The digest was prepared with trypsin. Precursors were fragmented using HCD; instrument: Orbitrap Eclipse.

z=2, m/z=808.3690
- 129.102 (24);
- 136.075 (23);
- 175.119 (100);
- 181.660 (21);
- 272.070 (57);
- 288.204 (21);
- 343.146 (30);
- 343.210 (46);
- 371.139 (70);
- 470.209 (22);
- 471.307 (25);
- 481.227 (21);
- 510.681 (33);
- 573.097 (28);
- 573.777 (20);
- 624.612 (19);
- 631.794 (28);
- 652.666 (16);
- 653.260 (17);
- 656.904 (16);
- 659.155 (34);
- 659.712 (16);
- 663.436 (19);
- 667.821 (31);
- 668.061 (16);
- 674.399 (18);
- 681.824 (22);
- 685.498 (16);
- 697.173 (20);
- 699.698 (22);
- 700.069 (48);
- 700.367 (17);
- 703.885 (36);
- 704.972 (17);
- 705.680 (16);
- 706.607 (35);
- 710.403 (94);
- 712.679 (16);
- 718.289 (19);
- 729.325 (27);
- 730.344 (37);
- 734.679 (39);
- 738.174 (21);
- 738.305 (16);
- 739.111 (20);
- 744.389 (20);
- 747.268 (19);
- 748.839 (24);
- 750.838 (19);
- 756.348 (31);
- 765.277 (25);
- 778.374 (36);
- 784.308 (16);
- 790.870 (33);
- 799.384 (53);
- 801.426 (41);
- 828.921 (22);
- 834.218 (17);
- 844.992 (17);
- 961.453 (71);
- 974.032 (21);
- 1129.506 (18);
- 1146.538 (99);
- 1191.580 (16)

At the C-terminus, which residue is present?
Arginine, R.

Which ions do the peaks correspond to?
y1 +R: 175.12
y3 +PA: 343.21
y4 +K: 471.31
y7 +GSE: 744.39
y8 +G: 801.43
y9 +C(cam): 961.45
y9 2+: 481.23
y11 +GQ: 1146.54
y11 2+: 573.78
b2 +(pyro)-QC(cam): 272.07
b3 +V: 371.14
b4 +V: 470.21
y11-NH3: 1129.51
a3: 343.15

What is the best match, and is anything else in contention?
(pyro)-QC(cam)VVGQC(cam)GGSEKPAR
ID confidence: high